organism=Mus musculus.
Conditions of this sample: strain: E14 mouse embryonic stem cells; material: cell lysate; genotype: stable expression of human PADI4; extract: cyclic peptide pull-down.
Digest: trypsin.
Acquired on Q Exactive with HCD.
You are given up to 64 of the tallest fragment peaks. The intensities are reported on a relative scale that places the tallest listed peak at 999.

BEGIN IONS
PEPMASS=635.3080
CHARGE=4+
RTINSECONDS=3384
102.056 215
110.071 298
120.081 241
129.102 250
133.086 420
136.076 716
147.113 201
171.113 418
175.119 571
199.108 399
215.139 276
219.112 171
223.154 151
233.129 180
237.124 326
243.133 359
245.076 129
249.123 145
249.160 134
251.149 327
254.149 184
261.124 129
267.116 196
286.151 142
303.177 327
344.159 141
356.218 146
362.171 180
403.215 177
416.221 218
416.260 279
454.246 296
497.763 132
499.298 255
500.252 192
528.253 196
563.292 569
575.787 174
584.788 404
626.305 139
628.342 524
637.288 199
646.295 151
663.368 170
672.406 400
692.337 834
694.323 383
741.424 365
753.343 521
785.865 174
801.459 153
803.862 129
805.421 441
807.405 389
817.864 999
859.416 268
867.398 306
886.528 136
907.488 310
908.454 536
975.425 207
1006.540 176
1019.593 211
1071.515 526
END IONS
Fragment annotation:
y1 +R 175.119
y2 +Q 303.177
y3 +L 416.260
y4 +M(+15.99) 563.292
y5 +E 692.337
y6 +L 805.421
y6++ 403.215
b4 528.253
b7 +PPH 859.416
b11++ 646.295
b13++ +VD 753.343
b14++ +E 817.864
b15++ +V 867.398
y2-NH3 286.151
y4-CH4SO 499.298
y5-CH4SO 628.342
y6-CH4SO 741.424
b11-H2O++ 637.288
a2 249.160
imm E 102.056
imm H 110.071
imm Y 136.076
Potential peptides: {"IYNHPPHPTM(+15.99)SVDEVLEM(+15.99)LQR": "99%"}
Calculated mass: 2537.2043 Da
Mass error: -0.5 ppm
Explained intensity: 45%
Bonds covered: 11 of 20
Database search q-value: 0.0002
Source protein: CCR4-NOT transcription complex subunit 1 (Cnot1, Q6ZQ08)
Species: Mus musculus
Observed mass: 2537.203 Da